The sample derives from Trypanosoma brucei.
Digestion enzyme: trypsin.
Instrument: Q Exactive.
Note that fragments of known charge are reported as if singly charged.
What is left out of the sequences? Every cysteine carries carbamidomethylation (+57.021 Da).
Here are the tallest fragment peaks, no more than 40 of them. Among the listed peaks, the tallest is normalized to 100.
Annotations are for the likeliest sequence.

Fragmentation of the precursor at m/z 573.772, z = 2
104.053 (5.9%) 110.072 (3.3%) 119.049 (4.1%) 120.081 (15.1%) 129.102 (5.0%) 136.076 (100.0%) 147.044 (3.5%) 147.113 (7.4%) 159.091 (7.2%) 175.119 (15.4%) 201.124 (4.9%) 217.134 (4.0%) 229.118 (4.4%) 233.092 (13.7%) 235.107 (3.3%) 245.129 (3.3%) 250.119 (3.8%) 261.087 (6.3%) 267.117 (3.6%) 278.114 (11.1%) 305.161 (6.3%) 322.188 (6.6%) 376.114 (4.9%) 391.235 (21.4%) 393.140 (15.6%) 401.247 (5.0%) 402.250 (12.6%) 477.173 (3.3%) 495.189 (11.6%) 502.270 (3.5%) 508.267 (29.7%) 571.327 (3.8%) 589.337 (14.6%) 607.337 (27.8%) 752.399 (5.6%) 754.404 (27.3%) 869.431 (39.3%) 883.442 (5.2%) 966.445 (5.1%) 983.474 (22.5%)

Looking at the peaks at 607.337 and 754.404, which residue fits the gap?
Peak-to-peak difference 147.067; matches phenylalanine (F), residue mass 147.068.

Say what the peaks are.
{"y1": 175.119, "y2": 322.188, "y3": 508.267, "y4": 607.337, "y5": 754.404, "y6": 869.431, "y7": 983.474, "b2": 278.114, "b3": 393.140, "y2-NH3": 305.161, "y7-NH3": 966.445, "b2-NH3": 261.087, "b3-NH3": 376.114, "a2": 250.119, "imm(F)": 120.081, "imm(Y)": 136.076, "imm(W)": 159.091}

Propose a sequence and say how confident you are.
YNDFVWFR
How sure: almost certain